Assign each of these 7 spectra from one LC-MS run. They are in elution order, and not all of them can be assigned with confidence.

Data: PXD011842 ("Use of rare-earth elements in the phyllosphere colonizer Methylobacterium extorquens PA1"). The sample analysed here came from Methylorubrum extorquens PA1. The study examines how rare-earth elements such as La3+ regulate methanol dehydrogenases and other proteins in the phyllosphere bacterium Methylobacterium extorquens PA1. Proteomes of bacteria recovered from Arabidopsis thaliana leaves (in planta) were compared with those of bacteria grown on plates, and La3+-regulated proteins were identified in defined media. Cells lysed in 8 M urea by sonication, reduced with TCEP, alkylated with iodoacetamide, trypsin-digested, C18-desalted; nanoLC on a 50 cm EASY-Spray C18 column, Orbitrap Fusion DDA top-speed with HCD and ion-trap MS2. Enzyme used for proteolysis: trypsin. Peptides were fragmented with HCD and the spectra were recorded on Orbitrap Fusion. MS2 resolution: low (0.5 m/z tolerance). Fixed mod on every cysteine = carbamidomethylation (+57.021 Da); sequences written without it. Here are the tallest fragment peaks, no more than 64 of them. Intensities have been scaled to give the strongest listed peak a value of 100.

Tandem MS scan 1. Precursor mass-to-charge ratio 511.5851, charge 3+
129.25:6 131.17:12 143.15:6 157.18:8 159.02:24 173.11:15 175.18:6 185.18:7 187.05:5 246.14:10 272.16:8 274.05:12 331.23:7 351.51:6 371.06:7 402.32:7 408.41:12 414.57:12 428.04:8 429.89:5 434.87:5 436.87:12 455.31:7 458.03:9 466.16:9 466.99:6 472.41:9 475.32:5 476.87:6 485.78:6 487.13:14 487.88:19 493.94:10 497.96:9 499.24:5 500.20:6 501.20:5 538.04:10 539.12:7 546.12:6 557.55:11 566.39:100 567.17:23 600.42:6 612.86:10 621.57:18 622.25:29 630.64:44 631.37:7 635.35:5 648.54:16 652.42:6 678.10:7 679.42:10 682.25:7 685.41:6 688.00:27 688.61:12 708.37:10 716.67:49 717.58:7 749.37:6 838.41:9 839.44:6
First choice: TGDQGTTGLANGERR
ID confidence: 0.99
Molecular formula: C59H101N23O25
Bonds covered: 10 of 14
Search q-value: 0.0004
Source protein: Corrinoid adenosyltransferase (meaD, A0A2N9AUP8)
Precursor neutral mass: 1531.733 Da
Peaks accounted for:
129.25 6 ?
131.17 12 a2
143.15 6 ?
157.18 8 ?
159.02 24 b2
173.11 15 ?
175.18 6 y1
185.18 7 ?
187.05 5 ?
246.14 10 a3
272.16 8 ?
274.05 12 b3
331.23 7 ?
351.51 6 ?
371.06 7 ?
402.32 7 b4
408.41 12 y7(2+)
414.57 12 ?
428.04 8 ?
429.89 5 ?
434.87 5 ?
436.87 12 y8(2+)
455.31 7 ?
458.03 9 ?
466.16 9 ?
466.99 6 ?
472.41 9 ?
475.32 5 ?
476.87 6 ?
485.78 6 ?
487.13 14 y9(2+)
487.88 19 ?
493.94 10 ?
497.96 9 ?
499.24 5 y4-H2O
500.20 6 ?
501.20 5 ?
538.04 10 y10(2+)
539.12 7 ?
546.12 6 ?
557.55 11 ?
566.39 100 y11(2+)
567.17 23 ?
600.42 6 ?
612.86 10 ?
621.57 18 ?
622.25 29 ?
630.64 44 y12(2+)
631.37 7 y5
635.35 5 ?
648.54 16 ?
652.42 6 ?
678.10 7 ?
679.42 10 ?
682.25 7 ?
685.41 6 ?
688.00 27 y13(2+)
688.61 12 ?
708.37 10 ?
716.67 49 y14(2+)
717.58 7 ?
749.37 6 ?
838.41 9 ?
839.44 6 ?

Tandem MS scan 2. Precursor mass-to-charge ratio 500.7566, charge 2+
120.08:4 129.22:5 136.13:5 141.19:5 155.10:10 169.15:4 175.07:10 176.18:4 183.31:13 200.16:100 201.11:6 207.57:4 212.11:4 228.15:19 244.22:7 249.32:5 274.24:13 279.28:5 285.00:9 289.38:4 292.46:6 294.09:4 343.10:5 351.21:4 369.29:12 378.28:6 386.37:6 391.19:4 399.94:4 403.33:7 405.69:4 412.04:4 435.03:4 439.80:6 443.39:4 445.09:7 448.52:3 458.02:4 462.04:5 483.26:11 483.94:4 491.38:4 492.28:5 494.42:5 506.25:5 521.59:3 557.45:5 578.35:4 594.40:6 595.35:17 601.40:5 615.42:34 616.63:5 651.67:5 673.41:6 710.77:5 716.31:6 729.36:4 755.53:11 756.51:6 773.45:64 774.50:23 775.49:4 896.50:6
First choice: NIGTPDEVR
ID confidence: 0.99
Molecular formula: C41H69N13O16
Bonds covered: 7 of 8
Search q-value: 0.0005
Precursor neutral mass: 999.499 Da
Peaks accounted for:
120.08 4 ?
129.22 5 ?
136.13 5 ?
141.19 5 ?
155.10 10 ?
169.15 4 ?
175.07 10 y1
176.18 4 ?
183.31 13 ?
200.16 100 a2
201.11 6 ?
207.57 4 ?
212.11 4 ?
228.15 19 b2
244.22 7 ?
249.32 5 ?
274.24 13 y2
279.28 5 ?
285.00 9 b3
289.38 4 ?
292.46 6 ?
294.09 4 ?
343.10 5 ?
351.21 4 ?
369.29 12 b4-NH3
378.28 6 ?
386.37 6 ?
391.19 4 ?
399.94 4 ?
403.33 7 y3
405.69 4 ?
412.04 4 ?
435.03 4 ?
439.80 6 ?
443.39 4 ?
445.09 7 ?
448.52 3 ?
458.02 4 ?
462.04 5 ?
483.26 11 b5
483.94 4 ?
491.38 4 ?
492.28 5 ?
494.42 5 ?
506.25 5 ?
521.59 3 ?
557.45 5 ?
578.35 4 ?
594.40 6 ?
595.35 17 ?
601.40 5 ?
615.42 34 y5
616.63 5 ?
651.67 5 ?
673.41 6 ?
710.77 5 ?
716.31 6 y6
729.36 4 ?
755.53 11 y7-H2O
756.51 6 ?
773.45 64 y7
774.50 23 y7 iso1
775.49 4 ?
896.50 6 ?

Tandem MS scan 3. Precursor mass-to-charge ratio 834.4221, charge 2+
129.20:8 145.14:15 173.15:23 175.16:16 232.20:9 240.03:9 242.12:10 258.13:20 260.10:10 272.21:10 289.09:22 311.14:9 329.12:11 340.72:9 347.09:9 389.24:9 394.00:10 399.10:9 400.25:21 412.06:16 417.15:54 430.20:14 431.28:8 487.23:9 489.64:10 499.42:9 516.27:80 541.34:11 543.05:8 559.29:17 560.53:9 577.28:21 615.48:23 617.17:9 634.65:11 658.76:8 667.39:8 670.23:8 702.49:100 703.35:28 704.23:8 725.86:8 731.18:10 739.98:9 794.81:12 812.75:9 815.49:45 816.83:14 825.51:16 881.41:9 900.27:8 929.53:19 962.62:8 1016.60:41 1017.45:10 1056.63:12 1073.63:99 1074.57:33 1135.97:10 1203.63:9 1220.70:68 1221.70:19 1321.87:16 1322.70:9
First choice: TASSTFGSNLSVVQNR
ID confidence: 0.99
Molecular formula: C69H114N22O26
Bonds covered: 14 of 15
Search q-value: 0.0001
Precursor neutral mass: 1666.830 Da
Peaks accounted for:
129.20 8 ?
145.14 15 a2
173.15 23 b2
175.16 16 y1
232.20 9 a3
240.03 9 ?
242.12 10 b3-H2O
258.13 20 ?
260.10 10 b3
272.21 10 y2-NH3
289.09 22 y2
311.14 9 ?
329.12 11 b4-H2O
340.72 9 ?
347.09 9 b4
389.24 9 ?
394.00 10 ?
399.10 9 ?
400.25 21 y3-NH3
412.06 16 ?
417.15 54 y3
430.20 14 b5-H2O
431.28 8 ?
487.23 9 ?
489.64 10 ?
499.42 9 ?
516.27 80 y4
541.34 11 ?
543.05 8 ?
559.29 17 ?
560.53 9 ?
577.28 21 b6-H2O
615.48 23 y5
617.17 9 ?
634.65 11 ?
658.76 8 ?
667.39 8 ?
670.23 8 ?
702.49 100 y6
703.35 28 y6 iso1
704.23 8 ?
725.86 8 ?
731.18 10 ?
739.98 9 ?
794.81 12 ?
812.75 9 ?
815.49 45 y7
816.83 14 ?
825.51 16 parent-H2O(2+)
881.41 9 ?
900.27 8 ?
929.53 19 y8
962.62 8 ?
1016.60 41 y9
1017.45 10 y9 iso1
1056.63 12 y10-NH3
1073.63 99 y10
1074.57 33 y10 iso1
1135.97 10 ?
1203.63 9 y11-NH3
1220.70 68 y11
1221.70 19 y11 iso1
1321.87 16 y12
1322.70 9 y12 iso1

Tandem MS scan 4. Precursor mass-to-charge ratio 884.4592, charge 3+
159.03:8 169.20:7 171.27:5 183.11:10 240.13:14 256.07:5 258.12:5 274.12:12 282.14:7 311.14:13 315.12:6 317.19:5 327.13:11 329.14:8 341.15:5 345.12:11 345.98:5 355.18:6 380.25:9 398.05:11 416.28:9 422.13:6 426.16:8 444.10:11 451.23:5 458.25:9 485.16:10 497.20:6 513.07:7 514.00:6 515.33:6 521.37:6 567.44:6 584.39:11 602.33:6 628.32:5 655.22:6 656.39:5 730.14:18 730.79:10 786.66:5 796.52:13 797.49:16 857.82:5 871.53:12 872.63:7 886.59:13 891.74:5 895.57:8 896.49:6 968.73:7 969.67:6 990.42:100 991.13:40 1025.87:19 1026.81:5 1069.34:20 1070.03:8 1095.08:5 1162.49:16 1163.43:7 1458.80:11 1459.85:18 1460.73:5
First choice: VASADASAPIPAAAPQAAAESFRWPAK
ID confidence: 0.90
Molecular formula: C119H183N33O36
Bonds covered: 9 of 26
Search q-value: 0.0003
Precursor neutral mass: 2650.356 Da
Peaks accounted for:
159.03 8 W immonium
169.20 7 ?
171.27 5 ?
183.11 10 ?
240.13 14 b3-H2O
256.07 5 ?
258.12 5 b3
274.12 12 ?
282.14 7 ?
311.14 13 b4-H2O
315.12 6 y3
317.19 5 ?
327.13 11 ?
329.14 8 b4
341.15 5 ?
345.12 11 ?
345.98 5 ?
355.18 6 ?
380.25 9 ?
398.05 11 ?
416.28 9 ?
422.13 6 ?
426.16 8 b5-H2O
444.10 11 b5
451.23 5 ?
458.25 9 ?
485.16 10 ?
497.20 6 b6-H2O
513.07 7 ?
514.00 6 ?
515.33 6 b6
521.37 6 ?
567.44 6 ?
584.39 11 ?
602.33 6 b7
628.32 5 ?
655.22 6 b8-H2O
656.39 5 ?
730.14 18 y13(2+)
730.79 10 y22-H2O(3+)
786.66 5 ?
796.52 13 ?
797.49 16 ?
857.82 5 ?
871.53 12 ?
872.63 7 ?
886.59 13 ?
891.74 5 ?
895.57 8 ?
896.49 6 ?
968.73 7 ?
969.67 6 ?
990.42 100 y19(2+)
991.13 40 ?
1025.87 19 y20(2+)
1026.81 5 ?
1069.34 20 y21(2+)
1070.03 8 ?
1095.08 5 ?
1162.49 16 y10
1163.43 7 y10 iso1
1458.80 11 y13
1459.85 18 ?
1460.73 5 ?

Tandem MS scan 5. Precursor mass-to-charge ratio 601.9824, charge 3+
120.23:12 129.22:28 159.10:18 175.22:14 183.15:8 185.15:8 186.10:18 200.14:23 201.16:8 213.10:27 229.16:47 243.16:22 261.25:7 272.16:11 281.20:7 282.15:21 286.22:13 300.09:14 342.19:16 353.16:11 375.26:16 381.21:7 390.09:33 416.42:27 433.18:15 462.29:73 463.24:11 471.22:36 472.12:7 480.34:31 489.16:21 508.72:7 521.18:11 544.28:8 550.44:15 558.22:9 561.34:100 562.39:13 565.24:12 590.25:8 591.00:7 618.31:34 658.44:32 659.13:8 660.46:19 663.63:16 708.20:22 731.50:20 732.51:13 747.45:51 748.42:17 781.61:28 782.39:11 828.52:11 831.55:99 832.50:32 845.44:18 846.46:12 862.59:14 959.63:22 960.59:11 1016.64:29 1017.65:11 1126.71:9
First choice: PMLEFLNPDSVVSSLR
ID confidence: 0.99
Molecular formula: C80H130N20O25S
Bonds covered: 13 of 15
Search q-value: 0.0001
Precursor neutral mass: 1802.925 Da
Peaks accounted for:
120.23 12 F immonium
129.22 28 ?
159.10 18 ?
175.22 14 y1
183.15 8 ?
185.15 8 ?
186.10 18 ?
200.14 23 ?
201.16 8 ?
213.10 27 ?
229.16 47 b2
243.16 22 ?
261.25 7 ?
272.16 11 ?
281.20 7 y5(2+)
282.15 21 ?
286.22 13 ?
300.09 14 ?
342.19 16 b3
353.16 11 ?
375.26 16 y3
381.21 7 ?
390.09 33 ?
416.42 27 ?
433.18 15 ?
462.29 73 y4
463.24 11 y4 iso1
471.22 36 b4
472.12 7 b4 iso1
480.34 31 y9(2+)
489.16 21 ?
508.72 7 ?
521.18 11 ?
544.28 8 y5-NH3
550.44 15 ?
558.22 9 ?
561.34 100 y5
562.39 13 y5 iso1
565.24 12 ?
590.25 8 ?
591.00 7 ?
618.31 34 b5
658.44 32 y12-H2O(2+)
659.13 8 ?
660.46 19 y6
663.63 16 ?
708.20 22 ?
731.50 20 b6
732.51 13 ?
747.45 51 y7
748.42 17 y7 iso1
781.61 28 ?
782.39 11 ?
828.52 11 ?
831.55 99 ?
832.50 32 ?
845.44 18 b7
846.46 12 b7 iso1
862.59 14 y8
959.63 22 y9
960.59 11 y9 iso1
1016.64 29 ?
1017.65 11 ?
1126.71 9 ?

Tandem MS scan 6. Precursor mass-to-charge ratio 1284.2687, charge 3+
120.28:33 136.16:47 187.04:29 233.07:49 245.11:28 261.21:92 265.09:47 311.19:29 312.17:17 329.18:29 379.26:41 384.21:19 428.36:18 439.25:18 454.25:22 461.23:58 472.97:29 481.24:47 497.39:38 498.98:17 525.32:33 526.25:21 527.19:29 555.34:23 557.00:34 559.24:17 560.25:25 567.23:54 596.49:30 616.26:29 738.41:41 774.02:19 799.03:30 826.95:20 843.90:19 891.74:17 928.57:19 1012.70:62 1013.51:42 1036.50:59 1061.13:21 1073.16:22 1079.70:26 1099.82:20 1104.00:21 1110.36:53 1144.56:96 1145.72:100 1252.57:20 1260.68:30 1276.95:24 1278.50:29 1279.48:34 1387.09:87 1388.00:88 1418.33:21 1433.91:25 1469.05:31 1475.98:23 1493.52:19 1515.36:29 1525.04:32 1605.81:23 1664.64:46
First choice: FLYTPM(ox)FYPGNYGFIPHTLSGDGDPCDVLVANTR
ID confidence: 0.60
Precursor neutral mass: 3849.784 Da
Peaks accounted for:
120.28 33 F immonium
136.16 47 Y immonium
187.04 29 ?
233.07 49 a2
245.11 28 ?
261.21 92 b2
265.09 47 ?
311.19 29 ?
312.17 17 ?
329.18 29 ?
379.26 41 ?
384.21 19 ?
428.36 18 ?
439.25 18 ?
454.25 22 ?
461.23 58 y4
472.97 29 ?
481.24 47 ?
497.39 38 ?
498.98 17 ?
525.32 33 b4
526.25 21 ?
527.19 29 ?
555.34 23 ?
557.00 34 ?
559.24 17 ?
560.25 25 y5
567.23 54 ?
596.49 30 ?
616.26 29 ?
738.41 41 ?
774.02 19 ?
799.03 30 ?
826.95 20 ?
843.90 19 ?
891.74 17 ?
928.57 19 ?
1012.70 62 y19(2+)
1013.51 42 ?
1036.50 59 ?
1061.13 21 ?
1073.16 22 b18-H2O(2+)
1079.70 26 b8
1099.82 20 ?
1104.00 21 ?
1110.36 53 ?
1144.56 96 y10
1145.72 100 ?
1252.57 20 y23(2+)
1260.68 30 ?
1276.95 24 ?
1278.50 29 parent-H2O(3+)
1279.48 34 ?
1387.09 87 y26(2+)
1388.00 88 ?
1418.33 21 ?
1433.91 25 ?
1469.05 31 ?
1475.98 23 ?
1493.52 19 b12-NH3
1515.36 29 ?
1525.04 32 ?
1605.81 23 ?
1664.64 46 ?

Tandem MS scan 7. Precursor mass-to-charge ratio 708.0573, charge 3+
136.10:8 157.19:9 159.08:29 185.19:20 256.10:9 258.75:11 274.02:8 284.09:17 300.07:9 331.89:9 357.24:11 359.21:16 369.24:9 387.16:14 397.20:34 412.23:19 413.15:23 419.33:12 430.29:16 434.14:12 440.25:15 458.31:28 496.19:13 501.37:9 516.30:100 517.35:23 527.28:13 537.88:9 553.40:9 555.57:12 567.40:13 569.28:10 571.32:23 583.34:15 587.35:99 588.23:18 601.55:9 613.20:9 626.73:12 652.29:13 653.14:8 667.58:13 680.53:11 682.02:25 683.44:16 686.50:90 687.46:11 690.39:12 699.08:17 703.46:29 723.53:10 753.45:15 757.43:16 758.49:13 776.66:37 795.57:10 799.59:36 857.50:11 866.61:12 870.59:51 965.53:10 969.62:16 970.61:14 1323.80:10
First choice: GTDLAIWPGELVALVAPSGAGK
ID confidence: 0.99
Molecular formula: C97H156N24O29
Bonds covered: 12 of 21
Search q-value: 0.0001
Precursor neutral mass: 2121.150 Da
Peaks accounted for:
136.10 8 ?
157.19 9 ?
159.08 29 ?
185.19 20 ?
256.10 9 b3-H2O
258.75 11 y6(2+)
274.02 8 b3
284.09 17 ?
300.07 9 ?
331.89 9 ?
357.24 11 ?
359.21 16 a4
369.24 9 b4-H2O
387.16 14 b4
397.20 34 ?
412.23 19 ?
413.15 23 ?
419.33 12 y5
430.29 16 a5
434.14 12 ?
440.25 15 b5-H2O
458.31 28 b5
496.19 13 ?
501.37 9 ?
516.30 100 y6
517.35 23 y6 iso1
527.28 13 ?
537.88 9 ?
553.40 9 b6-H2O
555.57 12 ?
567.40 13 ?
569.28 10 ?
571.32 23 b6
583.34 15 ?
587.35 99 y7
588.23 18 y7 iso1
601.55 9 ?
613.20 9 ?
626.73 12 ?
652.29 13 ?
653.14 8 ?
667.58 13 ?
680.53 11 ?
682.02 25 ?
683.44 16 y15(2+)
686.50 90 y8
687.46 11 y8 iso1
690.39 12 ?
699.08 17 ?
703.46 29 ?
723.53 10 ?
753.45 15 ?
757.43 16 b7
758.49 13 ?
776.66 37 y16(2+)
795.57 10 ?
799.59 36 y9
857.50 11 ?
866.61 12 ?
870.59 51 y10
965.53 10 ?
969.62 16 y11
970.61 14 ?
1323.80 10 b13